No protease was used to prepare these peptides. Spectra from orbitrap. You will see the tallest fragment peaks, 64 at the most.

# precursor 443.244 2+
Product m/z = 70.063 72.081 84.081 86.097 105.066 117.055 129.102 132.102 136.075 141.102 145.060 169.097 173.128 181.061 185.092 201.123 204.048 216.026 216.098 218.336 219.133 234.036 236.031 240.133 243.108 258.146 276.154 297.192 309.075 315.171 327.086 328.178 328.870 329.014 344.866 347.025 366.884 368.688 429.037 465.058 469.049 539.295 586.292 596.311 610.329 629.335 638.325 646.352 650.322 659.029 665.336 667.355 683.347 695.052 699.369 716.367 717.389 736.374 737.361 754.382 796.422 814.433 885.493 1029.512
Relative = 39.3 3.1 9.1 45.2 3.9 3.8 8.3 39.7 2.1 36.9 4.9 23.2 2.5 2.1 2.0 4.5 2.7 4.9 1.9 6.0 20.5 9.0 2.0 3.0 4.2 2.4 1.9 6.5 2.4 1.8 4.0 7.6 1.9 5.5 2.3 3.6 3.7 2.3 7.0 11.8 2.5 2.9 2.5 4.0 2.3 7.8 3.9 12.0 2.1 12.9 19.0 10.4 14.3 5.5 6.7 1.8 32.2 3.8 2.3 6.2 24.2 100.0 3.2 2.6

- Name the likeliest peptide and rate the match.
  APAKNGAGSL
Confidence: 0.99

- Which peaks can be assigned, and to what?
  70.063 [immonium P]; 84.081 [immonium K-NH3]; 86.097 [immonium L/I]; 132.102 [y1]; 141.102 [a2]; 145.060 [int. GS]; 169.097 [b2]; 201.123 [y2-H2O]; 216.098 [int. AGS]; 219.133 [y2]; 240.133 [b3]; 243.108 [int. NGA]; 258.146 [y3-H2O]; 276.154 [y3]; 297.192 [int. PAK]; 315.171 [y7-NH3^2]; 368.688 [b9-H2O^2]; 539.295 [b6]; 610.329 [b7]; 646.352 [y7]; 650.322 [b8-NH3]; 667.355 [b8]; 699.369 [y8-H2O]; 717.389 [y8]; 736.374 [b9-H2O]; 737.361 [b9-NH3]; 754.382 [b9]; 796.422 [y9-H2O]; 814.433 [y9]

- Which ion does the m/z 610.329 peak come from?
  The peak at m/z 610.329 is the ion b7, which here means the first 7 residues (APAKNGA), charge 1+.

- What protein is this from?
  Pleckstrin homology domain-containing family G member 3 (PLEKHG3, A1L390), residues 44 to 53.